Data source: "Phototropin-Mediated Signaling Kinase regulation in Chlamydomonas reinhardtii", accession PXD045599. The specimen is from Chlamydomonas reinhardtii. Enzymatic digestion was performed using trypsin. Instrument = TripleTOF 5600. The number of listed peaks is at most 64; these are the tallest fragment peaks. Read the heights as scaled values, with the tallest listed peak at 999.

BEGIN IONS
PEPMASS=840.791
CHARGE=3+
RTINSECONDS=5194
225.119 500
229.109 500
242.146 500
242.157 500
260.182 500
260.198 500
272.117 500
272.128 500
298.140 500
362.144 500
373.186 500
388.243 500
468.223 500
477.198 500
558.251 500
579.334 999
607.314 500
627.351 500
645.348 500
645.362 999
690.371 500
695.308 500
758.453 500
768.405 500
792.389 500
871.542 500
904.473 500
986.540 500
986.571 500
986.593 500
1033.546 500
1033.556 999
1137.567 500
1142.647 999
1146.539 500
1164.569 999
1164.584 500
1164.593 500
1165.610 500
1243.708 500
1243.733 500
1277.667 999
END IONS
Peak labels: 645.36 y5, 1142.65 y10, 1164.57 b10, 1277.67 b11, 242.15 b2, 260.20 y2, 272.13 GVD internal, 607.31 b5, 627.35 y5-H2O, 758.45 y6, 871.54 y7, 904.47 b8, 986.54 y8, 1033.55 b9, 1146.54 b10-H2O, 1243.71 y11
Putative peptide: IQVEHPVTEMITGVDLIQEQIK (confidence 0.99)
Chemical formula: C111H186N28O36S | Intensity explained: 42% | Backbone bonds with an ion: 12 of 21 | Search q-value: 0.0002 | Stretches of unproven order: I1-Q2, V3-H5, P6-T8, G13-V14, Q18-Q20, I21-K22